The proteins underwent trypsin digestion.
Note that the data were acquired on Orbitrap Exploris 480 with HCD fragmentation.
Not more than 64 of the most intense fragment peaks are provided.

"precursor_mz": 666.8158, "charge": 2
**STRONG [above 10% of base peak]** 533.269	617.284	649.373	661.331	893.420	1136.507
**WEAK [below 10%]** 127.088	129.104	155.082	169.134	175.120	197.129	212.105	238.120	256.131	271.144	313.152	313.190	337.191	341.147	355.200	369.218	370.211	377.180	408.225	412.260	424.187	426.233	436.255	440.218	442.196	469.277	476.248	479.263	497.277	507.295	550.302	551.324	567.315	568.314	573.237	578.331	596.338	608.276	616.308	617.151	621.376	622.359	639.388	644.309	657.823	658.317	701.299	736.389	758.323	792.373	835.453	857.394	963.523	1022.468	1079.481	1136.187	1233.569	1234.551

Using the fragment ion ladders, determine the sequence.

Converting the precursor at m/z 666.8158 (2+) to neutral mass gives 1331.617 Da.

y-ion ladder, read starting at the C-terminus, from H2O plus a proton (19.018):
y1 175.120: +156.102 = R
y3 377.180: +202.060 = a gap that may be A + M, or C + V, or D + S (this step gives no order)
y4 476.248: +99.068 = V
y5 533.269: +57.021 = G
y6 661.331: +128.062 = Q
y7 792.373: +131.042 = M
y8 893.420: +101.047 = T
y9 1022.468: +129.048 = E
y10 1079.481: +57.013 = G
y11 1136.507: +57.026 = G
y12 1233.569: +97.062 = P
Subtracting the last y ion from MH+: 99.06 = V

The b series is read from the N-terminus and starts from a proton (1.007):
b2 197.129: +196.122 = a gap that may be P + V (this step gives no order)
b 440.218: +243.089 = a gap that may be D + Q, or E + N, or G + W (this step gives no order)
b 857.394: +417.176 = a gap, not read here

Reading, N- to C-terminus: VPGGETMQGV(202.060 Da)R (unresolved stretches are given as masses).

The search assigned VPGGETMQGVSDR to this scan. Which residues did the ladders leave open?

Gap 202.060 -> SD (202.059)
The peptide's calculated mass is 1331.614 Da.

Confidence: 0.99
Assigned peaks: 127.09: PG-CO internal | 155.08: PG internal | 169.13: a2 | 175.12: y1 | 197.13: b2 | 212.11: PGG internal | 341.15: PGGE internal | 377.18: y3 | 440.22: b5 | 442.20: PGGET internal | 476.25: y4 | 533.27: y5 | 573.24: PGGETM internal | 608.28: y12-H2O++ | 617.28: y12++ | 644.31: y6-NH3 | 661.33: y6 | 792.37: y7 | 857.39: b9 | 893.42: y8 | 1022.47: y9 | 1079.48: y10 | 1136.51: y11 | 1233.57: y12